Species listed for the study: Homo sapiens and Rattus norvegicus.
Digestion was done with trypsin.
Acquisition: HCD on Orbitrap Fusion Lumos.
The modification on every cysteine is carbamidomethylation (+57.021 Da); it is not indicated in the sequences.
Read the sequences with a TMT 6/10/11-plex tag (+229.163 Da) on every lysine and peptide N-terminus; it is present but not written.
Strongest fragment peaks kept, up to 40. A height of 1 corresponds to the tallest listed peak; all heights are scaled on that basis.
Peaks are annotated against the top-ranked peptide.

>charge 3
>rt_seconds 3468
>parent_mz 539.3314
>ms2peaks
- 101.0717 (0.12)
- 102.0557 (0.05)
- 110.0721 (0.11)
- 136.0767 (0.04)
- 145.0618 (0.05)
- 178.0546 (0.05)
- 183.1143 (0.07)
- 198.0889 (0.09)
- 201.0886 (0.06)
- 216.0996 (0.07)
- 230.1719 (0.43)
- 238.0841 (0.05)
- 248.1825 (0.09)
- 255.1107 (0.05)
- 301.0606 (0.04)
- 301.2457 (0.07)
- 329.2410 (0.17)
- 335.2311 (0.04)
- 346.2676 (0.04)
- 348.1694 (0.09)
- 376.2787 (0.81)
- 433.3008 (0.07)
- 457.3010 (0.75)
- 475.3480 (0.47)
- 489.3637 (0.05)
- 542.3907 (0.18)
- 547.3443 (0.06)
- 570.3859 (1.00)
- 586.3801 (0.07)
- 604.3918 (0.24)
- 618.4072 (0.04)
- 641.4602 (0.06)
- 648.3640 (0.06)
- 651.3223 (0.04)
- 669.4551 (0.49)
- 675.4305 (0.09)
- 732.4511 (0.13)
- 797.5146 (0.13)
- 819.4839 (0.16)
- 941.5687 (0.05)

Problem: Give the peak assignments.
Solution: immonium Q 101.07, immonium E 102.06, int(SG) 145.06, int(QS-H2O) 198.09, int(AE) 201.09, int(QS) 216.10, intact tag 230.17, a1+ 301.25, b1+ 329.24, y1+ 376.28, b2+ 457.30, y2+ 475.35, a3+ 542.39, b3+ 570.39, y3-H2O+ 586.38, y3+ 604.39, a4+ 641.46, b4+ 669.46, y4+ 675.43, y5+ 732.45, b5+ 797.51, y6+ 819.48, b7+ 941.57

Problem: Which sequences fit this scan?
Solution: VQLVQSGAEVK (99%)

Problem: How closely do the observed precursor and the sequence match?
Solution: That is an error of +0.8 ppm, since the calculated m/z is 539.3310.

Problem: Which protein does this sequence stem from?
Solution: Immunoglobulin heavy variable 5-10-1 (IGHV5-10-1, A0A0J9YXX1, Homo sapiens), residues 21 to 31 (shared; other genes: 10).